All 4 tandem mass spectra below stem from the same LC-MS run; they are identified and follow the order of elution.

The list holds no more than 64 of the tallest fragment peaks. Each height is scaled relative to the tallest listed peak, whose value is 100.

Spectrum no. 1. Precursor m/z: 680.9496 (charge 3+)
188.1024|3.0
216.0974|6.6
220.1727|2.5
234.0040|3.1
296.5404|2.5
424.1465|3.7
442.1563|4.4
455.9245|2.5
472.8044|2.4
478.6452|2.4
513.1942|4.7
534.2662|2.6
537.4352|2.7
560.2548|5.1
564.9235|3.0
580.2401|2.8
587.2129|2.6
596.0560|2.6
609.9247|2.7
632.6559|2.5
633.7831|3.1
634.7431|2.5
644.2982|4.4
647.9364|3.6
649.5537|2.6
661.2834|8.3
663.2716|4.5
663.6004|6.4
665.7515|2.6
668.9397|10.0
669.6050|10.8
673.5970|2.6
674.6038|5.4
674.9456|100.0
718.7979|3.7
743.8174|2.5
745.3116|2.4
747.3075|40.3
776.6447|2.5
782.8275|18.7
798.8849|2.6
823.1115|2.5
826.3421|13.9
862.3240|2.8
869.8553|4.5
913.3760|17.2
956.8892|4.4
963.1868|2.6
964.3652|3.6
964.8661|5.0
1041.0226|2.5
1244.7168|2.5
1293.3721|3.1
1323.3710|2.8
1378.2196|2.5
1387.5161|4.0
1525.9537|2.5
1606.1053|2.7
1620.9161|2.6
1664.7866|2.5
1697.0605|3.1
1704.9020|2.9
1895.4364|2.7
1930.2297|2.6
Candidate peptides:
* QSSSSAGDSDGEREDSAAER - confident, 99%
Molecular formula: C75H121N27O40; Precursor neutral mass: 2039.827 Da
Interpreted peaks:
y3++ 188.1024
b2 216.0974
y10++ 560.2548
y17+++ 580.2401
y12++ 661.2834
p-H2O+++ 674.9456
y13++ 718.7979
y14++ 747.3075
y15++ 782.8275
y16++ 826.3421
y17++ 869.8553
y18++ 913.3760
y19++ 956.8892

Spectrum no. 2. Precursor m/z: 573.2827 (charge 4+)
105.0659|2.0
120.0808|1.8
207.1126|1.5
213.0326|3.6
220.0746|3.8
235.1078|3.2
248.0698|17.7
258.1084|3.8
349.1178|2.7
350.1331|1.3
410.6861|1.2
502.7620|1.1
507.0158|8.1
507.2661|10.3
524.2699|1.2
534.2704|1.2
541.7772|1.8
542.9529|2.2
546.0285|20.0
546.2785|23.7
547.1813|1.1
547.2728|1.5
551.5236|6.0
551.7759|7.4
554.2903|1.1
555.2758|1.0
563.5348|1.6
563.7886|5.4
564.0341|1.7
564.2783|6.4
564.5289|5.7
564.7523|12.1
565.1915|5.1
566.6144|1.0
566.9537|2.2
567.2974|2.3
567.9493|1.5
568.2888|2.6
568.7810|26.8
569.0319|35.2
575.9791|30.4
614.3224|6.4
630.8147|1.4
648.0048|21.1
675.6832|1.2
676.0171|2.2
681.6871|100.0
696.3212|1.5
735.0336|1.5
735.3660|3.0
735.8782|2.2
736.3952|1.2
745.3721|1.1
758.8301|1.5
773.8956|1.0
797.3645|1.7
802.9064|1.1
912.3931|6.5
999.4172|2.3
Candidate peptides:
* SC[Carbamidomethyl]TTDVRPISGSRPVC[Carbamidomethyl]PLC[Carbamidomethyl]K - probable, 90%
Molecular formula: C93H160N30O31S3; Precursor neutral mass: 2289.102 Da
Interpreted peaks:
a2 220.0746
b2 248.0698
b3 349.1178
b7++ 410.6861
y14+++ 542.9529
b5-H2O 547.1813
y19++++ 551.5236
y19++++ iso1 551.7759
b5 565.1915
PVC[Carbamidomethyl]PL internal 567.2974
p-H2O++++ 568.7810
p-NH3++++ 569.0319
y15+++ 575.9791
y16+++ 614.3224
y11++ 630.8147
y17+++ 648.0048
y18+++ 681.6871
y19+++ 735.0336
y19+++ iso1 735.3660
y13++ 735.8782

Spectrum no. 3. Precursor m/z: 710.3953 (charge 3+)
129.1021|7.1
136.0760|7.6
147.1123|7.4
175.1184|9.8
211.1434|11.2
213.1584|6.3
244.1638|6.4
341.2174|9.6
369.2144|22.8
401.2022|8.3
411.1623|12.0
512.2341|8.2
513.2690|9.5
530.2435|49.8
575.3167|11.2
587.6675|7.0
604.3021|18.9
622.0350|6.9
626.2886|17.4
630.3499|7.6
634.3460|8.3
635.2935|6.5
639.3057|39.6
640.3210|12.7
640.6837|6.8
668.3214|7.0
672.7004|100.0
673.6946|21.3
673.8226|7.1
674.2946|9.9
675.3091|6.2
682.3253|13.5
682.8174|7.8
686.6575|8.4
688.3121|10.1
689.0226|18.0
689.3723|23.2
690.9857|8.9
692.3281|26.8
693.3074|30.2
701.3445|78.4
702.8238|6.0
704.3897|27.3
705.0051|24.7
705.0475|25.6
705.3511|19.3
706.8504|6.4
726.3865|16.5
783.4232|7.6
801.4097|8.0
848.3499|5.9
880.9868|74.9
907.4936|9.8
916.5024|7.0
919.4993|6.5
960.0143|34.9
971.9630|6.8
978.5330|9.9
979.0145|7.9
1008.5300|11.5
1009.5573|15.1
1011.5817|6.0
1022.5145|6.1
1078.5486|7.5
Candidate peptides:
* IPSAPVIPTHQASVTTERPK - probable, 90%
Molecular formula: C94H157N27O29; Precursor neutral mass: 2128.164 Da
Interpreted peaks:
y1-H2O 129.1021
y1 147.1123
b2 211.1434
y2 244.1638
a4 341.2174
b4 369.2144
y5 630.3499
y19+++ 672.7004
p-H2O+++ 704.3897
y13++ 726.3865
y16++ 880.9868
y17-H2O++ 907.4936
y17++ 916.5024
y18++ 960.0143
y19++ 1008.5300

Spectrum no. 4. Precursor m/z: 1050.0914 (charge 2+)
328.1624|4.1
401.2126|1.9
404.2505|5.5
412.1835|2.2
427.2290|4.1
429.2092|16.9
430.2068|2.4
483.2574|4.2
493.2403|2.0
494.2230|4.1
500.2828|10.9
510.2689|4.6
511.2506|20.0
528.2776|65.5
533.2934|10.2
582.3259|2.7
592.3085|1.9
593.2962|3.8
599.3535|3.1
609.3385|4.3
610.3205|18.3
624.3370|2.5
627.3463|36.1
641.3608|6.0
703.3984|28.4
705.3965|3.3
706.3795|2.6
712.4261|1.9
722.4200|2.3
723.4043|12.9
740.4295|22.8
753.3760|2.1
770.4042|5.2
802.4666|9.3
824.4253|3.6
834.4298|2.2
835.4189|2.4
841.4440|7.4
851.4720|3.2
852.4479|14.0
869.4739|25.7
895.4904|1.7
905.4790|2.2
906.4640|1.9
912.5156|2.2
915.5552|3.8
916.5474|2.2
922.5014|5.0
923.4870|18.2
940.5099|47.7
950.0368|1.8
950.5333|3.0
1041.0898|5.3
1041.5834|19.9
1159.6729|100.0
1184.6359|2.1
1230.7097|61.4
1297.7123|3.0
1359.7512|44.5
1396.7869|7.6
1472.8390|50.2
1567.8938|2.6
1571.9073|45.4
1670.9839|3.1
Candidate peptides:
* VTNNVVLEAPFLVGIEGSLK - confident, 99%
Molecular formula: C96H159N23O29; Precursor neutral mass: 2098.168 Da
Interpreted peaks:
NNV internal 328.1624
a4 401.2126
y4 404.2505
b4-NH3 412.1835
NNVV internal 427.2290
b4 429.2092
a5 500.2828
b5-H2O 510.2689
b5-NH3 511.2506
b5 528.2776
y5 533.2934
a6 599.3535
b6-H2O 609.3385
b6-NH3 610.3205
b6 627.3463
y7 703.3984
b7-H2O 722.4200
b7-NH3 723.4043
b7 740.4295
y8 802.4666
b8-NH3 852.4479
b8 869.4739
a9 912.5156
y9 915.5552
b9-H2O 922.5014
b9-NH3 923.4870
b9 940.5099
y18++ 950.0368
y18++ iso1 950.5333
p-H2O++ 1041.0898
p-NH3++ 1041.5834
y11 1159.6729
b11 1184.6359
y12 1230.7097
b12 1297.7123
y13 1359.7512
b13 1396.7869
y14 1472.8390
y15 1571.9073
y16 1670.9839

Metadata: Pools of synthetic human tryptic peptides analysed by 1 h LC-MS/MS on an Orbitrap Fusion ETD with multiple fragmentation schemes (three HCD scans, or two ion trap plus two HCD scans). Recorded for this sample: run type: standard. These are HCD spectra. No biological sample was used; the peptides were synthesised.